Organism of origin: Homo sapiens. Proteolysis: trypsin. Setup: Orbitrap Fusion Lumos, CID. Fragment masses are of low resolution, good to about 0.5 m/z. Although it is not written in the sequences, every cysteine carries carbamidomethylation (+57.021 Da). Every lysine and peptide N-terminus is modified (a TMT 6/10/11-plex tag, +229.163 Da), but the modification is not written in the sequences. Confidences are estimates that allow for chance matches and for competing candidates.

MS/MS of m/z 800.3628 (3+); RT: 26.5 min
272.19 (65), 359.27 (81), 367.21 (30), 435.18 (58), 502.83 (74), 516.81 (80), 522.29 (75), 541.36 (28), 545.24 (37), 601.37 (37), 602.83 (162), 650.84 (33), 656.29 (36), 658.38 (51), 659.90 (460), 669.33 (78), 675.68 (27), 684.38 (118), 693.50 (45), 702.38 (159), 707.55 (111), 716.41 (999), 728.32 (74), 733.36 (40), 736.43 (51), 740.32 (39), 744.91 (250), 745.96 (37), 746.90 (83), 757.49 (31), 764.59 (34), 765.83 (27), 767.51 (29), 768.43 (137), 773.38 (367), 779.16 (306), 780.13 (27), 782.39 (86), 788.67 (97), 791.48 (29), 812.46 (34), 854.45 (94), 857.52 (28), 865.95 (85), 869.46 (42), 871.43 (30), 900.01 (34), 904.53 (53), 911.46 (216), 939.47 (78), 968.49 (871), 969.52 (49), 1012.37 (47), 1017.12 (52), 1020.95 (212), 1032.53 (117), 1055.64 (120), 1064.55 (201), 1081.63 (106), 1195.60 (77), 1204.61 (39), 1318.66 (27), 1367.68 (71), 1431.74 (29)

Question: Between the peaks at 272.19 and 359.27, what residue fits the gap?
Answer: Taking the difference yields 87.08, in agreement with serine (S), residue mass 87.03.

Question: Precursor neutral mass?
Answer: (m/z − 1.00728) × 3 = 2398.067 Da.

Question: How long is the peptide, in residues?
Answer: 21 amino acid residues.

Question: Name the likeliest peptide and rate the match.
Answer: HSM(ox)GPGGYGDNLGGGQM(ox)YSPR 0.99

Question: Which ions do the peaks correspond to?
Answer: y2 at 272.19 | y3 at 359.27 | b1 at 367.21 | b8(2+) at 516.81 | y4 at 522.29 | y10(2+) at 541.36 | b3 at 601.37 | b10(2+) at 602.83 | b11-H2O(2+) at 650.84 | b4 at 658.38 | b11(2+) at 659.90 | y5 at 669.33 | y13(2+) at 684.38 | b12-H2O(2+) at 707.55 | b12(2+) at 716.41 | b13(2+) at 744.91 | b14(2+) at 773.38 | b6 at 812.46 | y7 at 854.45 | b16(2+) at 865.95 | b7 at 869.46 | y17(2+) at 871.43 | y18(2+) at 900.01 | y8 at 911.46 | b17(2+) at 939.47 | y9 at 968.49 | y9 M+1 at 969.52 | y20(2+) at 1017.12 | b18(2+) at 1020.95 | b8 at 1032.53 | b19-H2O(2+) at 1055.64 | b19(2+) or y10-NH3 at 1064.55 | y10 at 1081.63 | y11 at 1195.60 | b10 at 1204.61 | b11 at 1318.66 | y13 at 1367.68 | b12 at 1431.74

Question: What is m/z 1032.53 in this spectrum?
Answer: For m/z 1032.53, the assignment is b8: the first 8 residues (HSMGPGGY), charge 1+.

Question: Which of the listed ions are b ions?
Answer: b1, b3, b4, b6, b7, b8, b10, b11, b12, b13, b14, b16, b17 and b18.

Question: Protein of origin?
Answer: Pre-B-cell leukemia transcription factor 2 (PBX2, P40425), residues 377 to 397.

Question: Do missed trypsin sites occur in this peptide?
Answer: No site was missed.